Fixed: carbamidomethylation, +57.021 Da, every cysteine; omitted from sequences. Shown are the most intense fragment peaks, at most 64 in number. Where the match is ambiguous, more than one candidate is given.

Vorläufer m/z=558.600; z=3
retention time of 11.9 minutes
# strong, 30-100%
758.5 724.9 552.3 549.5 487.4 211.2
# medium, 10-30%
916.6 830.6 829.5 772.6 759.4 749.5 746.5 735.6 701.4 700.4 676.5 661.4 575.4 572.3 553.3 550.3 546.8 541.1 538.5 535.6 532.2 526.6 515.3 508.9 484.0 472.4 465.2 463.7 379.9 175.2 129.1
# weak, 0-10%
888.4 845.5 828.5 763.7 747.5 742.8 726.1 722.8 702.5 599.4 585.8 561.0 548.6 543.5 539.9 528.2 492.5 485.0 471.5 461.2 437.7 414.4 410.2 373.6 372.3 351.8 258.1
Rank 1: GRAETGEQSPEAQSAR
Assignment confidence: 0.99
Lower-ranked matches: -
Mods: none
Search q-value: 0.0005
Protein: Uncharacterized protein (TGME49_220370, S8F8Q9)
Taxon: Toxoplasma gondii
Order taken from the database: R2-T5, G6-E7, Q13-A15
Peak annotations: 175.2 = y1 | 461.2 = y4 | 532.2 = y5 | 661.4 = y6 | 758.5 = y7 | 379.9 = y7^2 | 845.5 = y8 | 487.4 = y9^2 | 539.9 = y15^3 | 515.3 = b5 | 258.1 = b5^2 | 701.4 = b7 | 829.5 = b8 | 916.6 = b9 | 828.5 = y8-NH3 | 702.5 = b7 M+1 | 759.4 = y7 M+1 | 830.6 = b8 M+1

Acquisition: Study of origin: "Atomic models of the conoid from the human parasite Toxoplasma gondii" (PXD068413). Organism(s): Toxoplasma gondii. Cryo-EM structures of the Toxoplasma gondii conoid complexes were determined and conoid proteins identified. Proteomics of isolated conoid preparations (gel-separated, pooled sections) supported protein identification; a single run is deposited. Proteolytic enzyme: trypsin. The peptides were measured on Orbitrap Eclipse. Fragment m/z values are accurate only to about 0.5.